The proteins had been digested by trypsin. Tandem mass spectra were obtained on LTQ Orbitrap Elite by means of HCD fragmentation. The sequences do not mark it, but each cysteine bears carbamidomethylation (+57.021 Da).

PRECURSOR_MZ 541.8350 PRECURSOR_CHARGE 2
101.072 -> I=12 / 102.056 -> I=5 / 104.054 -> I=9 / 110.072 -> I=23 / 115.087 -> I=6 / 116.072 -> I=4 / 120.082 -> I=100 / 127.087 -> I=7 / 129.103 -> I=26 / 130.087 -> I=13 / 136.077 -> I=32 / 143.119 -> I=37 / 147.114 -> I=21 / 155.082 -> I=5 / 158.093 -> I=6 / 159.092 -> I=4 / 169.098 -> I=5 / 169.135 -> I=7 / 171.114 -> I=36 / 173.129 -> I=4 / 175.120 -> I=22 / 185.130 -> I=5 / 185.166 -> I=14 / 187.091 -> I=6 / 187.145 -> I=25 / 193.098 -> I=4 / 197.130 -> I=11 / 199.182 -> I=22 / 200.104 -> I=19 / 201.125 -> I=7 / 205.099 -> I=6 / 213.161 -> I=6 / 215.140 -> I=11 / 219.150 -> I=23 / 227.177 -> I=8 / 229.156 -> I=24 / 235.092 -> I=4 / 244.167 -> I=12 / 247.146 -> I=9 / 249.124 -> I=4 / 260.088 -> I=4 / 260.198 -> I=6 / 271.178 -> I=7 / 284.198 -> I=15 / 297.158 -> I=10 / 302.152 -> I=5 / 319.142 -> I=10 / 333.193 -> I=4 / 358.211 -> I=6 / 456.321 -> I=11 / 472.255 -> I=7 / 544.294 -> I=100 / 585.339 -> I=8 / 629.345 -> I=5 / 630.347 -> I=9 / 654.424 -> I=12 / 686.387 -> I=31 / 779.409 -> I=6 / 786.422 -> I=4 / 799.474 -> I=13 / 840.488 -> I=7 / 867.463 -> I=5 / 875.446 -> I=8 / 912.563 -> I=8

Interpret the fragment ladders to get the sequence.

For precursor m/z 541.8350 and charge 2+: neutral mass 1081.655 Da.

From a start of water plus a proton (19.018), the y ions read from the C-terminal end:
y1 147.114: +128.096 = K
y2 244.167: +97.053 = P
y3 358.211: +114.044 = N
y4 472.255: +114.044 = N
y5 585.339: +113.084 = L/I
y6 686.387: +101.048 = T
y7 799.474: +113.087 = L/I
y8 912.563: +113.089 = L/I
Between the last y ion and the whole peptide (MH+): 170.10 = perhaps A + V, or G + L/I (order unknown)

b ions read from the N-terminal end; the starting point is a proton (1.007):
b2 171.114: +170.107 = perhaps A + V, or G + L/I (order unknown)
b3 284.198: +113.084 = L/I

Combined: [170.107]LLTLNNPK. These steps give only the mass of each gap. L stands for leucine or isoleucine, which have the same mass.

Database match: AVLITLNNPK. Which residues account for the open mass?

Gap 170.107 -> AV (170.106)
The peptide's calculated mass is 1081.650 Da.

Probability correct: 99%
Assigned peaks: 143.119: a2+, 171.114: b2+, 686.387: y6+, 129.103: y1-H2O+, 147.114: y1+, 284.198: b3+, 130.087: y1-NH3+, 799.474: y7+, 244.167: y2+, 912.563: y8+, 585.339: y5+, 472.255: y4+, 358.211: y3+